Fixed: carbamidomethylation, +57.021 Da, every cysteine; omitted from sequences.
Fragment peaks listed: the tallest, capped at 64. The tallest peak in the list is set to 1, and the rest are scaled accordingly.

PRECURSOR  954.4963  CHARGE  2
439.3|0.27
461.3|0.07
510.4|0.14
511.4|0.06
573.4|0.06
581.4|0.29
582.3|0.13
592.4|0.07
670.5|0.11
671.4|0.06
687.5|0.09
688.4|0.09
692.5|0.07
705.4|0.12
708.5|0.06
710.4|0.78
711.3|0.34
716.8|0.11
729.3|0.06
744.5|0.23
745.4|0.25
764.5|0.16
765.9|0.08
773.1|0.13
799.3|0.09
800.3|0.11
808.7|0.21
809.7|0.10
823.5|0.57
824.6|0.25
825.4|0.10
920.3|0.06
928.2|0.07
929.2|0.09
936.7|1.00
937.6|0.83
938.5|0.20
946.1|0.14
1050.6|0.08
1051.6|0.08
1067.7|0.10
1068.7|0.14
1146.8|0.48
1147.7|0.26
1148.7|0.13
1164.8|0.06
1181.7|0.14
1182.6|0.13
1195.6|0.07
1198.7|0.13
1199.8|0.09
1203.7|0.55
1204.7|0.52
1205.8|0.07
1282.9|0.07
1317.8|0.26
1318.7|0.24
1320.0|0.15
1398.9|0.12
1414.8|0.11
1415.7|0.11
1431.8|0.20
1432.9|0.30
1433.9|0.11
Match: EYALNNGPILIEAATYR (confidence 99%)
Mods: none; Elemental formula: C86H134N22O27; Theoretical neutral mass: 1906.9789 Da; Error: -0.4 ppm; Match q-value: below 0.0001; Precursor neutral mass: 1906.978 Da; Stretches of unproven order: E1-Y2, P8-I9, T15-R17
Identified fragments:
  439.3 y3
  510.4 y4
  581.4 y5
  710.4 y6
  823.5 y7
  936.7 y8
  1146.8 y10
  1203.7 y11
  1317.8 y12
  1431.8 y13
  773.1 y14 2+
  808.7 y15 2+
  705.4 b6
  1198.7 b11
  1398.9 b13
  692.5 y6-H2O
  1414.8 y13-NH3
  573.4 b5-H2O
  687.5 b6-H2O
  744.5 b7-H2O
  745.4 b7-NH3
  1067.7 b10-H2O
  1068.7 b10-NH3
  1181.7 b11-NH3
  511.4 y4 isotope
  582.3 y5 isotope
  711.3 y6 isotope
  824.6 y7 isotope
  1147.7 y10 isotope
  1199.8 b11 isotope
  1204.7 y11 isotope
  1318.7 y12 isotope
  1415.7 y13-NH3 isotope

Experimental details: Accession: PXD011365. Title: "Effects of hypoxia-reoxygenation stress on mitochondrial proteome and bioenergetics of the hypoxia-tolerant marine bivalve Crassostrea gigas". The sample is from Magallana gigas. Conditions of this sample: material: gill mitochondria; extract: phosphoprotein-enriched mitochondrial proteins. Protein cleavage by trypsin. Expect fragment mass errors of up to 0.5 m/z.